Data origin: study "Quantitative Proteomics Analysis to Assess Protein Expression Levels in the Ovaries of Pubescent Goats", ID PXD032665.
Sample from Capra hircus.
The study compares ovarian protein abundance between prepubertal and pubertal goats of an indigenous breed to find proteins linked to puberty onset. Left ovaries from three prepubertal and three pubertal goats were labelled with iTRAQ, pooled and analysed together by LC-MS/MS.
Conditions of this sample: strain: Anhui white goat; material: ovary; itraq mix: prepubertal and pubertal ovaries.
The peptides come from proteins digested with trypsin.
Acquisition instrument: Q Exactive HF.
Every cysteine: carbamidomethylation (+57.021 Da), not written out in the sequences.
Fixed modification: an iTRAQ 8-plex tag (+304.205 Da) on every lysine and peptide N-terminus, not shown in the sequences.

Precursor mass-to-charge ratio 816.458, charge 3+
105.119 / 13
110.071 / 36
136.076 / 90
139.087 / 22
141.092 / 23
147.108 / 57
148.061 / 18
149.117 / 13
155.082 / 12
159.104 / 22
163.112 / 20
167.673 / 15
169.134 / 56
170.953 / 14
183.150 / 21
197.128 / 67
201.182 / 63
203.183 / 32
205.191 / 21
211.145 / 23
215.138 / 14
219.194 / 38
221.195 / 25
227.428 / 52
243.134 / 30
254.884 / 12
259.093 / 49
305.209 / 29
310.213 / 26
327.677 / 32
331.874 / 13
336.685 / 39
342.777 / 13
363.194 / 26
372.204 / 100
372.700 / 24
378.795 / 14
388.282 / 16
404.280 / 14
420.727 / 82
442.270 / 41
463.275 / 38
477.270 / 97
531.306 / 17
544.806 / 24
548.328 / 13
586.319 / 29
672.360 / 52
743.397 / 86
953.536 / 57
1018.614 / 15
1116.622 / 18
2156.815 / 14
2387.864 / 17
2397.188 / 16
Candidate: HTEAPLYVVDKPVLEE - 99%
Modifications: only the fixed ones
Elemental formula: C98[13C]14H179N25[15N]2O33
Explained intensity: 59%
Cleavages seen: 7 of 15
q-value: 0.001
Neutral mass: 2446.352 Da
Peaks accounted for:
imm H: 110.07
imm Y: 136.08
y1: 148.06
internal-PV-CO: 169.13
internal-PL-CO: 183.15
internal-PV: 197.13
internal-PL: 211.15
internal-LE-CO: 215.14
internal-LE: 243.13
y2-H2O: 259.09
internal-PVL: 310.21
b3-H2O++: 327.68
b3++: 336.69
b4-H2O++: 363.19
b4++: 372.20
b5++: 420.73
b1: 442.27
b6++: 477.27
b3: 672.36
b4: 743.40
b6: 953.54
y6: 1018.61
y7-NH3: 1116.62